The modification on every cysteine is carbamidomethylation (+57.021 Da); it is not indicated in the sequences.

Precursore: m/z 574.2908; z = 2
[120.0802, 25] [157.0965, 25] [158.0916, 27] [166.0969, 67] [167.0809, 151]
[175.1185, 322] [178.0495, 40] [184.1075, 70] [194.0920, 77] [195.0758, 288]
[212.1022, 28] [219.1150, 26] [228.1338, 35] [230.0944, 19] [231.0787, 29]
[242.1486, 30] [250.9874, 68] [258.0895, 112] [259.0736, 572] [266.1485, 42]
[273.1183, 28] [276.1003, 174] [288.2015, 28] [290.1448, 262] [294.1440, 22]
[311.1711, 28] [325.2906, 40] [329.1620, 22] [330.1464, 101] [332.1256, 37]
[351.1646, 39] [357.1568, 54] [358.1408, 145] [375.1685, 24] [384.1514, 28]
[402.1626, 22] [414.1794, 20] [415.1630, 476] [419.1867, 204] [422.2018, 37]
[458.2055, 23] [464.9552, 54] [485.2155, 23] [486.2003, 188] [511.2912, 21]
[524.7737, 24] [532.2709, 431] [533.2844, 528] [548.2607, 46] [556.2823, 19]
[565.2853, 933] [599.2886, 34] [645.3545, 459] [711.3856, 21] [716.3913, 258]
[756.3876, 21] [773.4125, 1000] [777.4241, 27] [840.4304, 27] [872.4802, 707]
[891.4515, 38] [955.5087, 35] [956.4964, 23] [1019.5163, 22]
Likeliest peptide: QM(ox)VGALLEDR
Conf.: near certain
Could also be: none in contention
Calculated mass: 1146.5703 Da
Bonds covered: 9 of 9
Protein's organism: Homo sapiens
Precursor neutral mass: 1146.567 Da
Peak labels:
157.10,int(VG)
158.09,y1-NH3+
175.12,y1+
212.10,b2-CH4SO+
228.13,int(VGA)
242.15,int(GAL)
258.09,b2-H2O+
259.07,b2-NH3+
273.12,y2-NH3+
276.10,b2+
290.14,y2+
311.17,b3-CH4SO+
357.16,b3-H2O+
358.14,b3-NH3+
375.17,b3+
402.16,y3-NH3+
414.18,b4-H2O+
415.16,b4-NH3+
419.19,y3+
485.22,b5-H2O+
486.20,b5-NH3+
532.27,y4+
565.29,prec-H2O++
599.29,b6-NH3+
645.35,y5+
711.39,b7-H2O+
716.39,y6+
756.39,y7-NH3+
773.41,y7+
840.43,b8-H2O+
872.48,y8+
1019.52,y9+

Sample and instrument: Source species: Homo sapiens. Cleavage enzyme: trypsin. Ions fragmented via HCD.